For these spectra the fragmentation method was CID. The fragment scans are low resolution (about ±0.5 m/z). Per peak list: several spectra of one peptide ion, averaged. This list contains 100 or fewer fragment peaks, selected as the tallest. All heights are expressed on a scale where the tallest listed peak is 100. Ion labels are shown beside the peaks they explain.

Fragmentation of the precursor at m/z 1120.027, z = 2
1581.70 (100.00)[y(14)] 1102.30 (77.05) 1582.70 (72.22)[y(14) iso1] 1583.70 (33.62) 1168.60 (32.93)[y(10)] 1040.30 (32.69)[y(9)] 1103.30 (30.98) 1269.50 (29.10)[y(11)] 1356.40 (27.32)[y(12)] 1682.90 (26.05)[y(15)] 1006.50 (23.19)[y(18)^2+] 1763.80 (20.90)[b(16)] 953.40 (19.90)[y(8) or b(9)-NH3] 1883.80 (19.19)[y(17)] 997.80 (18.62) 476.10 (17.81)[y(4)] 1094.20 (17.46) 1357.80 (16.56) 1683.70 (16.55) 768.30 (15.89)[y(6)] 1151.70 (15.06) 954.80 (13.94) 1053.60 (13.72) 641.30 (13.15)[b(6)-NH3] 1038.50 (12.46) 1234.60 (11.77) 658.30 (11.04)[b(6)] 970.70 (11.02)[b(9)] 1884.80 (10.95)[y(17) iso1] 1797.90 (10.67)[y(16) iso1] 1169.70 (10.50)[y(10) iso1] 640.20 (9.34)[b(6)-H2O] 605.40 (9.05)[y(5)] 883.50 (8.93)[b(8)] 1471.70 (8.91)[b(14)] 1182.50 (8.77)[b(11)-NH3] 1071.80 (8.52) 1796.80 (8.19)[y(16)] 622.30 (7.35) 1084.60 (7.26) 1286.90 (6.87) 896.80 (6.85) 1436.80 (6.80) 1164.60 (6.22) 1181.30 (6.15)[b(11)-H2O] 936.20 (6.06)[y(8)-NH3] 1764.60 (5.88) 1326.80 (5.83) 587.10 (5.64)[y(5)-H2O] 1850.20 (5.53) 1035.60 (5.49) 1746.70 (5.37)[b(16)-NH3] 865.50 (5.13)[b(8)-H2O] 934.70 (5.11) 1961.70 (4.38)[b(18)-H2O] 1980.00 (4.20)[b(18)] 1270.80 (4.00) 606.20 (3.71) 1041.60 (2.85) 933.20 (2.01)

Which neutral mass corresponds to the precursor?
2238.039 Da, the result of (m/z minus 1.00728) times 2.

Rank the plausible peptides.
NLQSNTPQSTQSGQYESEIK (firm)